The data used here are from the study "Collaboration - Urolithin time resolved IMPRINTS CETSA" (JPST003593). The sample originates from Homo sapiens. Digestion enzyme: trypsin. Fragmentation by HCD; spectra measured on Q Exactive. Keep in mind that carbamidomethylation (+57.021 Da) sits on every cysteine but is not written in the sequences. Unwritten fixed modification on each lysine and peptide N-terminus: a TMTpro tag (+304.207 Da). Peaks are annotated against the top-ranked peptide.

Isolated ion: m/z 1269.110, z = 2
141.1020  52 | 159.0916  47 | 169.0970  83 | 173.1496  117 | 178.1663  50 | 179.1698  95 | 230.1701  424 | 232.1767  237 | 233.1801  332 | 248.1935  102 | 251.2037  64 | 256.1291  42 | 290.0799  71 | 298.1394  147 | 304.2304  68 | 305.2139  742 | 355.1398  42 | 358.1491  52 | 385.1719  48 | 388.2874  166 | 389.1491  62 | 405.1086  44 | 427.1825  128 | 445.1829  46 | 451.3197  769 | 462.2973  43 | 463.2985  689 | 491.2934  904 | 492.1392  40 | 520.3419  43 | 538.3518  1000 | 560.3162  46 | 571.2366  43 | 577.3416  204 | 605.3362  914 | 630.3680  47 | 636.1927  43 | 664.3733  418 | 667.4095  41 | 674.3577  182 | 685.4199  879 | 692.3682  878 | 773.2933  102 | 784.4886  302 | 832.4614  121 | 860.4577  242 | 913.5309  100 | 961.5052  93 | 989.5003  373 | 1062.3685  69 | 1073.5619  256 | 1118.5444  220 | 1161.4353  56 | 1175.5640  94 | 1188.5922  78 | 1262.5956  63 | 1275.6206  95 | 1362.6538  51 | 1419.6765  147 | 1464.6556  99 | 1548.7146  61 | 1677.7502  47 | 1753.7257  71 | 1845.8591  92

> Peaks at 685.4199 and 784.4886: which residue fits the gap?
A difference of 99.0687 is observed; it matches valine (V), residue mass 99.0684.

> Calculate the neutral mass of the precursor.
The expression (m/z − 1.00728) × 2 evaluates to 2536.205 Da.

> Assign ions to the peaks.
y1 at 451.3197 | y2 at 538.3518 | y3 at 685.4199 | y4 at 784.4886 | y5 at 913.5309 | y6 at 1073.5619 | y7 at 1188.5922 | y8 at 1275.6206 | y9 at 1362.6538 | y10 at 1419.6765 | y11 at 1548.7146 | y12 at 1677.7502 | y14 at 1845.8591 | b1 at 491.2934 | b2 at 605.3362 | b3 at 692.3682 | b5 at 860.4577 | b6 at 989.5003 | b7 at 1118.5444 | b8 at 1175.5640 | b9 at 1262.5956 | b11 at 1464.6556 | b13 at 1753.7257 | y2-H2O at 520.3419 | y3-H2O at 667.4095 | b3-H2O at 674.3577 | a1 at 463.2985 | a2 at 577.3416 | a3 at 664.3733 | a5 at 832.4614 | a6 at 961.5052 | internal-PA-CO at 141.1020 | internal-PA at 169.0970 | internal-SPA at 256.1291 | internal-CE at 290.0799 | internal-PAE at 298.1394 | internal-SPAE at 385.1719 | internal-CEV at 389.1491 | internal-DCE at 405.1086 | internal-PAEE at 427.1825 | internal-SDCE at 492.1392 | internal-PAEEGS at 571.2366 | immonium W at 159.0916 | intact tag at 305.2139

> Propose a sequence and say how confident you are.
WNSPAEEGSSDCEVFSK [firm]

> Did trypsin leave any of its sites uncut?
Zero missed sites.

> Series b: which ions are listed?
b1, b2, b3, b5, b6, b7, b8, b9, b11 and b13.

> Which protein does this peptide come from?
Heat shock 70 kDa protein 4 (HSPA4, P34932), residues 406 to 422.